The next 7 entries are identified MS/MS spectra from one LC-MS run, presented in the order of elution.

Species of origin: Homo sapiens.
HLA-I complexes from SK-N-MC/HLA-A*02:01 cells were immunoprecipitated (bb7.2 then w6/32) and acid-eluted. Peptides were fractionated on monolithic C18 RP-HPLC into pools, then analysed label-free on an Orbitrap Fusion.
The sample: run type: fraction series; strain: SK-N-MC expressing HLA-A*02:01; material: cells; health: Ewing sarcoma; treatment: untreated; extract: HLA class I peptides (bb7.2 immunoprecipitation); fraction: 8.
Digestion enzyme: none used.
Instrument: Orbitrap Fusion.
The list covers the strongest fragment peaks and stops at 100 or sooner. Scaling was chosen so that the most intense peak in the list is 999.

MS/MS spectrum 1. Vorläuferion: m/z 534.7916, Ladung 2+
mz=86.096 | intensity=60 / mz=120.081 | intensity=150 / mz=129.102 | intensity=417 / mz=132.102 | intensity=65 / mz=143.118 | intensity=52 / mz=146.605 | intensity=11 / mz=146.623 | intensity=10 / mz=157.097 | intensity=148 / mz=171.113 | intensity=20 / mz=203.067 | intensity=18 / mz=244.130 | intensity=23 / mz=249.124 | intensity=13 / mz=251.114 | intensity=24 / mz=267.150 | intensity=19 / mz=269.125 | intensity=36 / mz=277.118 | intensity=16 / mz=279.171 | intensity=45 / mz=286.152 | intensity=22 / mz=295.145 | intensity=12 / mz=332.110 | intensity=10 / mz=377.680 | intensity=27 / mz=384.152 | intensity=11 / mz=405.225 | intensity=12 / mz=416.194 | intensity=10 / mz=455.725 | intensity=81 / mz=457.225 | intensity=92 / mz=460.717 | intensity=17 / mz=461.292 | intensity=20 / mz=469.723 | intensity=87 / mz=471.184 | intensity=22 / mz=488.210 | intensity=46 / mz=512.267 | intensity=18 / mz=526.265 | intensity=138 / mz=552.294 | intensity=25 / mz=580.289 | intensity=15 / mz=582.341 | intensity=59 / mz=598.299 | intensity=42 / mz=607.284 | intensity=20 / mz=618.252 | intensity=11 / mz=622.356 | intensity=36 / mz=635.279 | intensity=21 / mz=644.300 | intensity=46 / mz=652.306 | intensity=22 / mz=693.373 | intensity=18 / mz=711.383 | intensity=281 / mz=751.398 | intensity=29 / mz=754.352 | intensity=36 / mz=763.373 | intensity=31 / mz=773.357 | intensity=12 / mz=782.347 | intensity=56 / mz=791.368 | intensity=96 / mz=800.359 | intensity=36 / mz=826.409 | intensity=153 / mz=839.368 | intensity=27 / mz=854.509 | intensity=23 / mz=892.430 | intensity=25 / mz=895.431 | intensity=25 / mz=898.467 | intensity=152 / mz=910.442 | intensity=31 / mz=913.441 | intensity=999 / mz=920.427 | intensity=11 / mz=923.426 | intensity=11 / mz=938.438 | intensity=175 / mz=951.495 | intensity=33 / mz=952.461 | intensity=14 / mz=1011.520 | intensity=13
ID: GIFETKFQV
Est. probability: 90%
Also possible: nothing close
Observed mass: 1067.569 Da
Peak annotations:
y7	898.467
imm. F	120.081
imm. L/I	86.096
a2	143.118
y5	622.356
b8	951.495
y6	751.398
b2	171.113
Another precursor seems to contribute: GVSDERFFL/2 at m/z 535.27, with y1 132.102, b2 157.097, b3 244.130, y2 279.171, y4 582.341, b6 644.300, y5 711.383, b7 791.368, y6 826.409, y7 913.441, b8 938.438

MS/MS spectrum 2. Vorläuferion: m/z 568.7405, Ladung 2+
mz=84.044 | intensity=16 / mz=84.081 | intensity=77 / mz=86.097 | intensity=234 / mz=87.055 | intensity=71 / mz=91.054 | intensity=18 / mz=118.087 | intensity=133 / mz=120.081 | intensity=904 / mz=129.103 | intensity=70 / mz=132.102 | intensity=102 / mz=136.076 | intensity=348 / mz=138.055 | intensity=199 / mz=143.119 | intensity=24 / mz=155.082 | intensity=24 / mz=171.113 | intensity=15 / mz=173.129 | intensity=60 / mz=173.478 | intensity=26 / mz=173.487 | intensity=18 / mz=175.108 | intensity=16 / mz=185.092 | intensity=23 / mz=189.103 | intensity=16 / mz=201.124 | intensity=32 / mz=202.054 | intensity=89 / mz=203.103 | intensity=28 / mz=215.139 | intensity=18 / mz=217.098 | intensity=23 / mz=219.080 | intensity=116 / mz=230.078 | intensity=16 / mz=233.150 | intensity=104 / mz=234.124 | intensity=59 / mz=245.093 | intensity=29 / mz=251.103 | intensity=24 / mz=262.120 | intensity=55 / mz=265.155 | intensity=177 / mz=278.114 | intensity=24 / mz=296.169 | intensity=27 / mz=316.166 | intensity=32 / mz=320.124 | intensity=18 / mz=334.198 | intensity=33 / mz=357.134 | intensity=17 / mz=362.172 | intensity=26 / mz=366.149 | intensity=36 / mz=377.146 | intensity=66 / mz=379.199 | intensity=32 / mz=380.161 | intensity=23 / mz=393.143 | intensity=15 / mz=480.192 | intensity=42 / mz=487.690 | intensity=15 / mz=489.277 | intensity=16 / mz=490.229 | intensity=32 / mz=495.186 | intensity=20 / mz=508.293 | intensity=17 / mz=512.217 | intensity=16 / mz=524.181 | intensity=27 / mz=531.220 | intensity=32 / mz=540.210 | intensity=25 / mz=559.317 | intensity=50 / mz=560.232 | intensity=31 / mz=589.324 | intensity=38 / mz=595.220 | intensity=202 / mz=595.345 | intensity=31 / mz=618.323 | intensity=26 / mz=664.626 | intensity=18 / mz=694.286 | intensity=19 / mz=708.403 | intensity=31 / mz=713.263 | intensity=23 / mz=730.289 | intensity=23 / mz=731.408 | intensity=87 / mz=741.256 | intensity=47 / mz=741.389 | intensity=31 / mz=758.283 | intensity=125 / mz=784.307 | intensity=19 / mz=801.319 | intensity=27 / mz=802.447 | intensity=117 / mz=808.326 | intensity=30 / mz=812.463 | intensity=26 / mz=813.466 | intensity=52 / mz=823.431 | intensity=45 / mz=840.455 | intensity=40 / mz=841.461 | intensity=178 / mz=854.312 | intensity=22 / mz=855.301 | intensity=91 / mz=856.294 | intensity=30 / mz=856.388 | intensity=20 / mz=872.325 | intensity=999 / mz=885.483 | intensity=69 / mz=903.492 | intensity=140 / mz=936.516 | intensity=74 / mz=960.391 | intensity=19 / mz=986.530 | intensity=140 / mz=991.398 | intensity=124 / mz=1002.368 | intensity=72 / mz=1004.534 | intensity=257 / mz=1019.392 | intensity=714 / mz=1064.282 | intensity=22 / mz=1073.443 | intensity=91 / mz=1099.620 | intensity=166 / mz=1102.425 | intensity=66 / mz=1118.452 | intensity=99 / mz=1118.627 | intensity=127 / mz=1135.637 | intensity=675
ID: AM(+15.99)FNDYNFV
Est. probability: 99%
Also possible: nothing close
Observed mass: 1135.466 Da
Peak annotations:
b7	872.325
imm. F	120.081
b8	1019.392
imm. Y	136.076
b5	595.220
y2	265.155
y1	118.087
b6	758.283
a8	991.398
b2	219.080
b7-NH3	855.301
b8-NH3	1002.368
imm. N	87.055
int(FND)	377.146
int(FN-CO)	234.124
int(FN)	262.120
b6-NH3	741.256
b4	480.192
b3	366.149
y3	379.199
b5-CH4SO	531.220
parent-NH3^2+	560.232
b7-CH4SO	808.326
int(M(+15.99)FND)	524.181
y3-NH3	362.172
int(FNDY)	540.210
int(YN)	278.114
b2-CH4SO	155.082
a6	730.289
b7-H2O	854.312
b6-CH4SO	694.286
int(ND)	230.078
int(NDY)	393.143

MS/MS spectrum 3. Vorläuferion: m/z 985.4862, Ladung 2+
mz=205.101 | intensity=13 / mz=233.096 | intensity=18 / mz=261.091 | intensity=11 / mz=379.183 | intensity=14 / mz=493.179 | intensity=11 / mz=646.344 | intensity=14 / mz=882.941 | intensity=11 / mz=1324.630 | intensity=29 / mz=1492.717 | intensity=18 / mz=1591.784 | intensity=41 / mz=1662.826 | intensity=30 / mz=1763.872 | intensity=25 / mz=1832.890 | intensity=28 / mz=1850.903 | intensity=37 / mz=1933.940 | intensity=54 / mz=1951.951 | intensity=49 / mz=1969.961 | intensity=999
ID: TMMEVFLQEKSPAVATST
Est. probability: 90%
Also possible: nothing close
Observed mass: 1968.958 Da
Peak annotations:
parent	1969.961
b14	1591.784
b17	1850.903
b15	1662.826
b11	1324.630
b17-H2O	1832.890
b16	1763.872
b2	233.096
b13	1492.717
y7	646.344
y4	379.183
a2	205.101
b4	493.179

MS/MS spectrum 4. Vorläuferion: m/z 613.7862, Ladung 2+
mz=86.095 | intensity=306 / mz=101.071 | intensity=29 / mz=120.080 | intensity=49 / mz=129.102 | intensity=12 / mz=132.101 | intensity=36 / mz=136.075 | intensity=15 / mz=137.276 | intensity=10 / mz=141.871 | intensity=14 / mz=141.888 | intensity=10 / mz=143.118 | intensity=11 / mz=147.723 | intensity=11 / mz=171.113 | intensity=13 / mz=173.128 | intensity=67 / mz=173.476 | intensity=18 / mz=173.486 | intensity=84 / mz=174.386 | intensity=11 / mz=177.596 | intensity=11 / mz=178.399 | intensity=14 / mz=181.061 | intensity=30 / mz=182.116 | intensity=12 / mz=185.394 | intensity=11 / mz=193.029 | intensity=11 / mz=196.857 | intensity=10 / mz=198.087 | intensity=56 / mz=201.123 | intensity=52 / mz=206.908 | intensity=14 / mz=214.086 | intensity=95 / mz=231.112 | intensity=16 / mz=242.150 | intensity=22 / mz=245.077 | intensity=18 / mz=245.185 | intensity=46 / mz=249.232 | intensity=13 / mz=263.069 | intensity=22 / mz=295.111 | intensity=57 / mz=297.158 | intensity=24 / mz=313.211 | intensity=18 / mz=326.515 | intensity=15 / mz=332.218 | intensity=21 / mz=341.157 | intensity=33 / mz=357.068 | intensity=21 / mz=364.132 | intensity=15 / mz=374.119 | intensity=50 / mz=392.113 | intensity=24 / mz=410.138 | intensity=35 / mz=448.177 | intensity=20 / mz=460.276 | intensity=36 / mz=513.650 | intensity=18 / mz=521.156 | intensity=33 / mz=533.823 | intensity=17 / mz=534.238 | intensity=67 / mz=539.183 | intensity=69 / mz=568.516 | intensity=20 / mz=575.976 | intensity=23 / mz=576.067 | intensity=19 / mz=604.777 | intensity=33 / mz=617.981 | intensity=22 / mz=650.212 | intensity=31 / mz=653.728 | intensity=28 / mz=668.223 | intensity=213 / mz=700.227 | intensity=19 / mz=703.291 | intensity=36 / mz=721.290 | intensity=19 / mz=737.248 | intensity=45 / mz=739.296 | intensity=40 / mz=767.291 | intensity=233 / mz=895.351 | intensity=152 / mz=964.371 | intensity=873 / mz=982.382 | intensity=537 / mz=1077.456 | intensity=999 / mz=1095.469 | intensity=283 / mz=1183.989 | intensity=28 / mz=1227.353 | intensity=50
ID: FM(+15.99)DEEVQSIL
Est. probability: 99%
Also possible: nothing close
Observed mass: 1225.558 Da
Peak annotations:
b9-H2O	1077.456
b8-H2O	964.371
b8	982.382
imm. L/I	86.095
b9	1095.469
b6	767.291
b5	668.223
b7	895.351
b4	539.183
int(SI-CO)	173.128
b2	295.111
int(SI)	201.123
int(DEE)	374.119
imm. F	120.080
y2	245.185
a6	739.296
b6-CH4SO	703.291
y1	132.101
y4	460.276
b3	410.138
parent-H2O^2+	604.777
int(M(+15.99)DEE)	521.156
b5-H2O	650.212
imm. Q	101.071
int(M(+15.99)DE)	392.113
int(M(+15.99)D)	263.069
y3	332.218
int(DE)	245.077
b2-CH4SO	231.112

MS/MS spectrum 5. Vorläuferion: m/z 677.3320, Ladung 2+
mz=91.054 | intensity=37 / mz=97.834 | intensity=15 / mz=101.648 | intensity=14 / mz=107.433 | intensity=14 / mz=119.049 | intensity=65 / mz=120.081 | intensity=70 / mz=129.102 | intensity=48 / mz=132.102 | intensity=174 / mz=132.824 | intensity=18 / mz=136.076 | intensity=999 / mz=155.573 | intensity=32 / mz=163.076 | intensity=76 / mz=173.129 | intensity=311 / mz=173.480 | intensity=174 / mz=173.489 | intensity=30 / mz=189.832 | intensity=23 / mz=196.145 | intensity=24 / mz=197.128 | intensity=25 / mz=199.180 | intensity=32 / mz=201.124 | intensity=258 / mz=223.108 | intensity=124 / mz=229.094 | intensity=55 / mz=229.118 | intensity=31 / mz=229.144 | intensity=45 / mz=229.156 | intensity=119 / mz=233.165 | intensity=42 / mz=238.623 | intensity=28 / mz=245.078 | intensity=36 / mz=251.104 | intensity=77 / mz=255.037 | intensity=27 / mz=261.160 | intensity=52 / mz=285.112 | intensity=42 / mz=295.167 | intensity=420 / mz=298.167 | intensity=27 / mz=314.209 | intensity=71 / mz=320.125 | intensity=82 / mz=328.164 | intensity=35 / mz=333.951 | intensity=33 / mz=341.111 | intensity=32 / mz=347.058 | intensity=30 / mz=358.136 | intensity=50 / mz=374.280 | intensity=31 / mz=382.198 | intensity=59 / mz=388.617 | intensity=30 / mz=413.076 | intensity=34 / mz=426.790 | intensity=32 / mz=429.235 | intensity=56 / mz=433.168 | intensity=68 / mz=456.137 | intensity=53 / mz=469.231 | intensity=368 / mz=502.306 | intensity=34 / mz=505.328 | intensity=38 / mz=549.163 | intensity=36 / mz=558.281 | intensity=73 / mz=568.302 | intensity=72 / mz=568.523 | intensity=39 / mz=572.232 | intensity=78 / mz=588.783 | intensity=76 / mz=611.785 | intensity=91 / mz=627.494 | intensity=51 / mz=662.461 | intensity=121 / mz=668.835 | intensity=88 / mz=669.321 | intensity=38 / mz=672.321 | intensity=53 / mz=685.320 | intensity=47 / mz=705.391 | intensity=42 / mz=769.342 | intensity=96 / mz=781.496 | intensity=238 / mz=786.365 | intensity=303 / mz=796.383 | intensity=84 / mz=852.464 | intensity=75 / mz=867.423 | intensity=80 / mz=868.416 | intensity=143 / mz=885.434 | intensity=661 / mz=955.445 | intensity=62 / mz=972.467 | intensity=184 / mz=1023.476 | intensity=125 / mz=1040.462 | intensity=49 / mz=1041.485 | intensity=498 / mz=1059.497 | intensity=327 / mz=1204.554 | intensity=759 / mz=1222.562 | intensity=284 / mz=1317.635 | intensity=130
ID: SLLDENNVSSYL
Est. probability: 99%
Also possible: nothing close
Observed mass: 1352.649 Da
Peak annotations:
imm. Y	136.076
b11-H2O	1204.554
b8	885.434
b10-H2O	1041.485
y2	295.167
y4	469.231
b10	1059.497
a2	173.129
b7	786.365
b11	1222.562
b2	201.124
b9	972.467
y1	132.102
b8-NH3	868.416
int(SY-CO)	223.108
b7-NH3	769.342
y7	796.383
b8-H2O	867.423
int(SY)	251.104
b5	558.281
y5	568.302
b3	314.209
b9-NH3	955.445
y3	382.198
b4	429.235
int(NN)	229.094
b6	672.321
int(ENN)	358.136
y9	1040.462
int(DE)	245.078
int(NNV)	328.164
int(LD)	229.118

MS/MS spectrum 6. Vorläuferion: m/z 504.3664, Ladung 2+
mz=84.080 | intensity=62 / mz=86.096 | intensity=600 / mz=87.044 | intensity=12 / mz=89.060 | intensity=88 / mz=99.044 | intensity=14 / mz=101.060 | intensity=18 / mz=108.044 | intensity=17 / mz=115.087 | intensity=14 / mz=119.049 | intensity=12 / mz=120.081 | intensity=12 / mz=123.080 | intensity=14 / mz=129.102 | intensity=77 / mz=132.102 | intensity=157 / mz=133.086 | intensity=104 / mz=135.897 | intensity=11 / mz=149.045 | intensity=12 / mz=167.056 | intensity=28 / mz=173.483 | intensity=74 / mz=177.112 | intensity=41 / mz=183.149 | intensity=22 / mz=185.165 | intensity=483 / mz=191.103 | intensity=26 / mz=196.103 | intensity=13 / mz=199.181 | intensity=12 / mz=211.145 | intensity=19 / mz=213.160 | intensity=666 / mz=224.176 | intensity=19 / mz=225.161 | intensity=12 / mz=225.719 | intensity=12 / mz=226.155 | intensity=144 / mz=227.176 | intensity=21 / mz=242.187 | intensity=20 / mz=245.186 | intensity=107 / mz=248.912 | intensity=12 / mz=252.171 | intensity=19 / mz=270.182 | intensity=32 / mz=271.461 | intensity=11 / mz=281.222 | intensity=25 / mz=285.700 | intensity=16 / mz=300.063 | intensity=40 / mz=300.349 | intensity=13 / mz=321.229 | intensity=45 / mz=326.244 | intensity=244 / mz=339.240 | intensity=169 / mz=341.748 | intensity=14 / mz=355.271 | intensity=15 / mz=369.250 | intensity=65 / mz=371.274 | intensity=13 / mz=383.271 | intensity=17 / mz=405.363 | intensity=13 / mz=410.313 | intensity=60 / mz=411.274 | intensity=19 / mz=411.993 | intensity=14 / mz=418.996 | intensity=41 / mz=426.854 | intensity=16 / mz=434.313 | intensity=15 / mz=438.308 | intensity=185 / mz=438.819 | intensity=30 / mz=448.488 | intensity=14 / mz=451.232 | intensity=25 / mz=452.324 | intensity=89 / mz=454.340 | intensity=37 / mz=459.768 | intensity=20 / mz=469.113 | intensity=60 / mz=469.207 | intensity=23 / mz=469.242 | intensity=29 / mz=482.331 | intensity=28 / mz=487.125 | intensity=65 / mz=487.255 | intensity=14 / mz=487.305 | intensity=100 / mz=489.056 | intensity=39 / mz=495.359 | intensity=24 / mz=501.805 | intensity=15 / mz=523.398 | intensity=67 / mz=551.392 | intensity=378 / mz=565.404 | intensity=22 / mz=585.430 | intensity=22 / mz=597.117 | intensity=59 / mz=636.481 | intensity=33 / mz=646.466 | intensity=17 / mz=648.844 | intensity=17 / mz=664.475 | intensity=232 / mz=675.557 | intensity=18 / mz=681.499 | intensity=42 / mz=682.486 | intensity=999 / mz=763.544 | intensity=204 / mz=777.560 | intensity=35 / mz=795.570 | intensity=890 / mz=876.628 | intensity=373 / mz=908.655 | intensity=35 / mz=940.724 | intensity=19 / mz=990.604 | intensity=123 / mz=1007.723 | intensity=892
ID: VLLPKLVLL
Est. probability: 99%
Also possible: nothing close
Observed mass: 1006.718 Da
Peak annotations:
y6	682.486
parent	1007.723
y7	795.570
b2	213.160
imm. L/I	86.096
a2	185.165
b5	551.392
b8	876.628
b3	326.244
b6	664.475
b7	763.544
int(PKLV)	438.308
int(LPK)	339.240
y1	132.102
int(PK)	226.155
y2	245.186
int(LLPK)	452.324
a5	523.398
imm. K-NH3	84.080
int(KLVL)	454.340
y8	908.655
a6	636.481
b8^2+	438.819
parent-H2O^2+	495.359
y5	585.430
int(LP-CO)	183.149
y2-H2O	227.176
int(KL)	242.187
int(LP)	211.145
b6-H2O	646.466
y6^2+	341.748

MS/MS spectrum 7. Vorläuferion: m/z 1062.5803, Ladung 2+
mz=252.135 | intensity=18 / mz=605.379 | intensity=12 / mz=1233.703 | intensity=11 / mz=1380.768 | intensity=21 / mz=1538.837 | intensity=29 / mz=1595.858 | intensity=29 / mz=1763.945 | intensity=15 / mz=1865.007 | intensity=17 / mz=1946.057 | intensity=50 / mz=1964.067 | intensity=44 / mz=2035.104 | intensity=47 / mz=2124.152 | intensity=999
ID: LLLGAHPSPLSFFSAGPATVAA
Est. probability: 90%
Also possible: nothing close
Observed mass: 2123.146 Da
Peak annotations:
parent	2124.152
b20-H2O	1946.057
b21	2035.104
b20	1964.067
b15	1538.837
b16	1595.858
b13	1380.768
b19	1865.007
b18	1763.945
b6	605.379
b12	1233.703